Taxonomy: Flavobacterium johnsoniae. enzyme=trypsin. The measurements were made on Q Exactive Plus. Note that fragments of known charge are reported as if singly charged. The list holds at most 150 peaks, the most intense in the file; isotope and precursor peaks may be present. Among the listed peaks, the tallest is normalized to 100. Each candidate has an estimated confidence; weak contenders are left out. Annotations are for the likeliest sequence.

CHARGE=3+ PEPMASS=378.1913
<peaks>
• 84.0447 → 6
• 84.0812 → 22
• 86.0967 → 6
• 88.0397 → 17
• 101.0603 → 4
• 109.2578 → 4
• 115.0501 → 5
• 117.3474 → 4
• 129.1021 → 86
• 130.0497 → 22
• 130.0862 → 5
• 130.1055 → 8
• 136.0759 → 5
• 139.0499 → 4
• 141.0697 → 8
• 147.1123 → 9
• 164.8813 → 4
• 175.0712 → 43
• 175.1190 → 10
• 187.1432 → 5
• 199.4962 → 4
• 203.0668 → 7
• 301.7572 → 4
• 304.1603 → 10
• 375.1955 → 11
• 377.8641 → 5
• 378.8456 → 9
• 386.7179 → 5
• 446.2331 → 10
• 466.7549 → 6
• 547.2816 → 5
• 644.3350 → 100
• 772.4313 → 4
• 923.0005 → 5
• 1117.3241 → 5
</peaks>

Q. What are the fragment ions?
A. 175.1190 [y1 +R]; 304.1603 [y2 +E]; 375.1955 [y3 +A]; 446.2331 [y4 +A]; 547.2816 [y5 +T]; 644.3350 [y6 +P]; 772.4313 [y7 +K]; 386.7179 [y7++]; 203.0668 [b2 +DS]; 88.0397 [a1]; 175.0712 [a2]; 84.0447 [Imm-E-H2O]; 84.0812 [Imm-K-NH3]

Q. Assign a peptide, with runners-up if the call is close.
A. {"DSGTKPTAAER": "99%"}

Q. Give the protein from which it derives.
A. DUF4890 domain-containing protein (SAMN05444388_11378, A0A1M5UB15), residues 83 to 93.

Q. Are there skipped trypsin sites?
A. No, none.